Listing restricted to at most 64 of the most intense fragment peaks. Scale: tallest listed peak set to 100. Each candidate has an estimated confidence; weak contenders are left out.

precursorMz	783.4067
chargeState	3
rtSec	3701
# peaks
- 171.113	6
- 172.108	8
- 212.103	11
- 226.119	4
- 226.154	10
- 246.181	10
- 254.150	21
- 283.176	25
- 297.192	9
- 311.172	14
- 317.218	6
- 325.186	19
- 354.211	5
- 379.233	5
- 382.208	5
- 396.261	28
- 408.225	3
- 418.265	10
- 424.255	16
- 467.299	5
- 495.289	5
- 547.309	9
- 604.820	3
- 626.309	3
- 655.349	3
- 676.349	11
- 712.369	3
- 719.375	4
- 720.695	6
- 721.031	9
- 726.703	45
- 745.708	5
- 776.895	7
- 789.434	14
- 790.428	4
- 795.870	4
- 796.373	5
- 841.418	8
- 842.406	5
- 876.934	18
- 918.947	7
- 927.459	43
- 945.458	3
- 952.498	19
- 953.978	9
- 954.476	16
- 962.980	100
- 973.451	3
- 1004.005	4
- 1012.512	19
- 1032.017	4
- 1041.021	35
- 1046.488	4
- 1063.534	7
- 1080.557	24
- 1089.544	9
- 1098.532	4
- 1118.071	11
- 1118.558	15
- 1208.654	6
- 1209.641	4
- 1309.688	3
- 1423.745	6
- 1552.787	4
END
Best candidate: LGPGVATAEENTKQYLEETAVK
Conf.: very high, 99%
Molecular formula: C102H166N26O37 | Theoretical neutral mass: 2347.1907 Da | Precursor error: +3.2 ppm | Matched intensity: 80% | Stretches of unproven order: V21-K22
Fragment annotation: 171.113 b2; 212.103 GPG internal; 246.181 y2; 254.150 PGV internal; 297.192 a4; 311.172 GPGV internal; 317.218 y3; 325.186 b4; 396.261 a5; 418.265 y4; 424.255 b5; 467.299 a6; 495.289 b6; 547.309 y5; 626.309 b13-NH3++; 655.349 y11++; 676.349 y6; 712.369 y12++; 726.703 y20+++; 745.708 y21+++; 776.895 y13++; 789.434 y7; 841.418 y14++; 876.934 y15++; 918.947 y16-NH3++; 927.459 y16++; 952.498 y8; 953.978 y17-H2O++; 954.476 y17-H2O++ 13C; 962.980 y17++; 1004.005 y18-NH3++; 1012.512 y18++; 1032.017 y19-H2O++; 1041.021 y19++; 1063.534 y9-NH3; 1080.557 y9; 1089.544 y20++; 1208.654 y10; 1309.688 y11; 1423.745 y12; 1552.787 y13

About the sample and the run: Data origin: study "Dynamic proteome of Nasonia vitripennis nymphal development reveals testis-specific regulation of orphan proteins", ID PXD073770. Origin (species): Nasonia vitripennis. The proteins underwent trypsin digestion. Note that the instrument was Q Exactive HF.